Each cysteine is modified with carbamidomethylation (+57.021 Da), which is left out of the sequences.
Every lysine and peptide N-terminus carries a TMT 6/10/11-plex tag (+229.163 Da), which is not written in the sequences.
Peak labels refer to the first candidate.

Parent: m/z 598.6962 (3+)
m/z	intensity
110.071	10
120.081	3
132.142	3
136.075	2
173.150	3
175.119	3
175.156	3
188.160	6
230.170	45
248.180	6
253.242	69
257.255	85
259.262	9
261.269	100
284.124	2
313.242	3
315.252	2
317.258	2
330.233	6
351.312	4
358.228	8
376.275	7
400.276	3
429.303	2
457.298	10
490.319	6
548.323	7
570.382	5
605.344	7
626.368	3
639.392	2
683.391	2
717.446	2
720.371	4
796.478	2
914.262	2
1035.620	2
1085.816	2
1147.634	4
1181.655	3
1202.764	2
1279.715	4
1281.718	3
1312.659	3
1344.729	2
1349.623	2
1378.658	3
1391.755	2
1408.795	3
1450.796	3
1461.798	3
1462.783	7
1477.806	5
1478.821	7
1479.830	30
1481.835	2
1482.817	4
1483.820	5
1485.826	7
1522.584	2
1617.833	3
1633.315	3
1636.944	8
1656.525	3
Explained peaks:
mz,ion
376.28,y1 +K
490.32,y2 +N
605.34,y3 +D
720.37,y4 +D
358.23,b1 +Q
457.30,b2 +V
570.38,b3 +L
717.45,b4 +F
330.23,a1
429.30,a2
120.08,imm. F
230.17,intact tag
Best candidate: QVLFKDDNK, probable, 90%
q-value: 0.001 | Organism: Mytilus galloprovincialis

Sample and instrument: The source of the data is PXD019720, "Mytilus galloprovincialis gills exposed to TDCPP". Species: Mytilus galloprovincialis. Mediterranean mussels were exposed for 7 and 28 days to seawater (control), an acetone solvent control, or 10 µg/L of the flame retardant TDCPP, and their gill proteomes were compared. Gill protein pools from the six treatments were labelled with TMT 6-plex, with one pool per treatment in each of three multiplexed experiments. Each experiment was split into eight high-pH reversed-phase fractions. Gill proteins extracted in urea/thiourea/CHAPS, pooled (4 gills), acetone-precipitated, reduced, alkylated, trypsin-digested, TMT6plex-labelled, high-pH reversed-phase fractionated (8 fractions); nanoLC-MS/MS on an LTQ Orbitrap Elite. Sample conditions: run type: fraction series; material: gills; mixed conditions: control, solvent control (acetone) and TDCPP 10 µg/L at 7 and 28 days; extract: high pH reversed-phase peptide fraction; fraction: fraction 6. Digestion: trypsin. Instrument for these spectra: LTQ Orbitrap Elite.